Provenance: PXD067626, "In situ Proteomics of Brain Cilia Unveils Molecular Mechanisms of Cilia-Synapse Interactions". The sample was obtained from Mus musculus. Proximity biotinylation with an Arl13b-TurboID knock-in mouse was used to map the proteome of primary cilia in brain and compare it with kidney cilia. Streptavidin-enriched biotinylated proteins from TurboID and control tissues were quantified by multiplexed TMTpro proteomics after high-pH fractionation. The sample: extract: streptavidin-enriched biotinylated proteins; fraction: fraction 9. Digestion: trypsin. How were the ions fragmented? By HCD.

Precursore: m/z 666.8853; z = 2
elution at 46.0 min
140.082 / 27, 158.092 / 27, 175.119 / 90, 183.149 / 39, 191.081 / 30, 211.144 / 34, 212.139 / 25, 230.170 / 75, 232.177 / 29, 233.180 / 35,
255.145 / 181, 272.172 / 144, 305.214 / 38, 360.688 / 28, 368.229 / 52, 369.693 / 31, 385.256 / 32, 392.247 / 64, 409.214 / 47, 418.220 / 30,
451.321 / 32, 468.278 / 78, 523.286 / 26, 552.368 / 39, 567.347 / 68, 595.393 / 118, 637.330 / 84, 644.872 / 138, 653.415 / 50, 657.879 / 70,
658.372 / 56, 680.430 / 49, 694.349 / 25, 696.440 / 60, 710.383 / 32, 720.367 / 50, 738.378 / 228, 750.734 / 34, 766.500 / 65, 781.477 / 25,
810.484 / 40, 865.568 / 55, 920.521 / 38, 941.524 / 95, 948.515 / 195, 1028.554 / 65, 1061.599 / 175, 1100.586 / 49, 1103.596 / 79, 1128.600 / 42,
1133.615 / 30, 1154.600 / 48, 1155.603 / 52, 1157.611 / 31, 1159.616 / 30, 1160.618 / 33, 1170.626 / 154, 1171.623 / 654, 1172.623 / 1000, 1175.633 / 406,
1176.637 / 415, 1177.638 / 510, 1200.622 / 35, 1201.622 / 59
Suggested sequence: [TMTpro]-SMNTPILPR 99%
Mods: a TMTpro tag on the N-terminus
Molecular formula: C52[13C]7H102N14[15N]2O16S
Monoisotopic mass: 1331.7556 Da
Intensity explained: 28%
Cleavages seen: 7 of 8
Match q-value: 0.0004
Species: Mus musculus
Cleavage: one end was not made by the enzyme
Order taken from the database: P5-I6
Peaks accounted for:
| m/z | ion |
|---|---|
| 738.378 | b4 |
| 948.515 | b6 |
| 255.145 | y2-NH3 |
| 1061.599 | b7 |
| 272.172 | y2 |
| 595.393 | y5 |
| 941.524 | y8 |
| 175.119 | y1 |
| 637.330 | b3 |
| 657.879 | parent-H2O(2+) |
| 392.247 | b1 |
| 696.440 | y6 |
| 658.372 | parent-NH3(2+) |
| 368.229 | y3-NH3 |
| 720.367 | b4-H2O |
| 810.484 | y7 |
| 305.214 | cleaved tag |
| 920.521 | a6 |
| 710.383 | a4 |
| 385.256 | y3 |
| 158.092 | y1-NH3 |
| 523.286 | b2 |